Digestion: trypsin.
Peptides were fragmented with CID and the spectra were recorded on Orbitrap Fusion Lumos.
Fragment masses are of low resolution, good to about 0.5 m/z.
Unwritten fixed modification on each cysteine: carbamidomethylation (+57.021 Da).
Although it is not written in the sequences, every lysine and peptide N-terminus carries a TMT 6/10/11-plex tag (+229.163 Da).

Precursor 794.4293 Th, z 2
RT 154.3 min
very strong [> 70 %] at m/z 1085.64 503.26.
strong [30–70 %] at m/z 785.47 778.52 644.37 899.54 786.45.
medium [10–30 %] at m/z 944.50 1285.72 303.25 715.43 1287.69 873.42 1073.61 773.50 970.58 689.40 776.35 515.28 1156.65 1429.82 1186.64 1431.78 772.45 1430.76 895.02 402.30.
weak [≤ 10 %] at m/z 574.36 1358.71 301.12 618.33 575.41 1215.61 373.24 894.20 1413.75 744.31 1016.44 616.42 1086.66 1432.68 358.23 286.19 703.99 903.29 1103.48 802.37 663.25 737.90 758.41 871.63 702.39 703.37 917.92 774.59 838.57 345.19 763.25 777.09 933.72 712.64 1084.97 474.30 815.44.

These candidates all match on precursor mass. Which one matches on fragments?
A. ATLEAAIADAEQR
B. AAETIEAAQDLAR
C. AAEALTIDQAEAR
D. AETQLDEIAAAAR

Chosen: A (ATLEAAIADAEQR). Totals of matched b and y ions: 23 for A, 8 for B, 12 for C and 7 for D.

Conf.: very high
Peaks accounted for:
1085.64	b9+
503.26	y4+
785.47	precursor-H2O++
644.37	b4+
899.54	b7+
944.50	y9+
1285.72	b11+
303.25	y2+
715.43	b5+
1287.69	y12+
873.42	y8+
1073.61	y10+
970.58	b8+
689.40	y6+
515.28	b3+
1156.65	b10+
1186.64	y11+
402.30	b2+
301.12	b1+
618.33	y5+
1413.75	b12+
616.42	a4+
1086.66	b9+ isotope
286.19	y2-NH3+
802.37	y7+
758.41	a6+
871.63	a7+
345.19	y6++